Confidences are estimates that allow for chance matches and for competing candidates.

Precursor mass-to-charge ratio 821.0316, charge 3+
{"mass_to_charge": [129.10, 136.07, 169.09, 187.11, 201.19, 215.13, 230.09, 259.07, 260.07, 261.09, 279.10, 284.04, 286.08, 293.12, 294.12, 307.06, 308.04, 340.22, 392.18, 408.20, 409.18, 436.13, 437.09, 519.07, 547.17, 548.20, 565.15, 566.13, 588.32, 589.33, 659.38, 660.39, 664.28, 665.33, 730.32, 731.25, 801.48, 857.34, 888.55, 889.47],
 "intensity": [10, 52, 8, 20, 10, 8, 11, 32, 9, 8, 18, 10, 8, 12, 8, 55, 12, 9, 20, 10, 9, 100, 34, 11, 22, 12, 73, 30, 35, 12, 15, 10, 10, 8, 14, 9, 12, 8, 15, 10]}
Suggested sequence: not identified

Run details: The specimen is from Mus musculus. Instrument = Orbitrap Fusion Lumos. Low-resolution MS/MS; allow 0.5 m/z on fragment masses.